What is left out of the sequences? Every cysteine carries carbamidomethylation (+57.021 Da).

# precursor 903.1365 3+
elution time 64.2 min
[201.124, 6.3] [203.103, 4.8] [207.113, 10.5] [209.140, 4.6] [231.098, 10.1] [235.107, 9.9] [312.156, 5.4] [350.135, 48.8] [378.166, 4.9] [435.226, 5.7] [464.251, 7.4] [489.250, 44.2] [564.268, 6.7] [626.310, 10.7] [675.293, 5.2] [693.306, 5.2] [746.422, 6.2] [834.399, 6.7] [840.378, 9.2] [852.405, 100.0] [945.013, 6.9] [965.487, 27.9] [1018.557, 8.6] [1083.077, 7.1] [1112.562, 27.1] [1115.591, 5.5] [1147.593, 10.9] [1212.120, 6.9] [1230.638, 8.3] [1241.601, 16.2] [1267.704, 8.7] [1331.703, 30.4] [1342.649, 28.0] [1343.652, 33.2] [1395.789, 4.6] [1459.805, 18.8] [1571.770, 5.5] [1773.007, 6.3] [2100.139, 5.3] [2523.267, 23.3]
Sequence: ALTEEEFDTLVKPELM(+15.99)VGPKPYKG
Conf.: highly likely
Modified residues: oxidation on M16
Calculated mass: 2706.3826 Da
Mass error: +1.9 ppm
Bonds covered: 6 of 23
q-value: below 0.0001
Organism: Sordaria macrospora
Precursor neutral mass: 2706.388 Da
What each peak is:
464.251 → y4
746.422 → y7
1267.704 → y12-CH4SO
1331.703 → y12
1459.805 → y13
1773.007 → y16
2100.139 → y19-CH4SO
2523.267 → y22

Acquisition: Derived from Sordaria macrospora. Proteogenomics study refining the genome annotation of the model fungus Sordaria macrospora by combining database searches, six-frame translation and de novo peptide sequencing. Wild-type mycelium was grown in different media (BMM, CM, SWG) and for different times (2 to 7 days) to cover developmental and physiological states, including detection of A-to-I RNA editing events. Experimental condition: strain: R19027 (wild type); genotype: wild type; genome: PRJNA391581; material: mycelium; time: 7 days; medium: BMM liquid medium; method: trypsin digestion, pH 8. Digestion of the proteins employed trypsin.